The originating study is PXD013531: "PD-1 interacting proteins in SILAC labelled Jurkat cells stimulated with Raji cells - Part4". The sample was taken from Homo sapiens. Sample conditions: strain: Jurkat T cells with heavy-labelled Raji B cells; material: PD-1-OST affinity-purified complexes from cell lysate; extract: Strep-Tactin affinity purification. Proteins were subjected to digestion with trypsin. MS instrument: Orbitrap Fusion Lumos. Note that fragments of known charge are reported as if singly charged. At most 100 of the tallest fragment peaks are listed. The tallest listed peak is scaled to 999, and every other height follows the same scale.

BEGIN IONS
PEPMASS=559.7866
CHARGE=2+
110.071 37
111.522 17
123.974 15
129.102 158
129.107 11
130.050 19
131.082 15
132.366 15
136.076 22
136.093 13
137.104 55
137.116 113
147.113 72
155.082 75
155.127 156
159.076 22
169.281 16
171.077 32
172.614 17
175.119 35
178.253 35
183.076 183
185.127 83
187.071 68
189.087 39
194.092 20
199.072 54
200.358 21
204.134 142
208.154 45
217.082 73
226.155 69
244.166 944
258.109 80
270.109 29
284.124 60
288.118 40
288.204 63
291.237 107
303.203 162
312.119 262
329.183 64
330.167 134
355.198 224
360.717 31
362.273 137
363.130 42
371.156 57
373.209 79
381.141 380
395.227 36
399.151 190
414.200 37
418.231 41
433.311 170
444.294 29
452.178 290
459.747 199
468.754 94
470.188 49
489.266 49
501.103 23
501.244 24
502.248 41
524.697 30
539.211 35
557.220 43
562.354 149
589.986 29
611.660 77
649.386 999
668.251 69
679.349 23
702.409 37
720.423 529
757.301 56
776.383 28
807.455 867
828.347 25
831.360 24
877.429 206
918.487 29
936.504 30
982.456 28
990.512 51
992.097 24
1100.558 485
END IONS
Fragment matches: none
Hits: unknown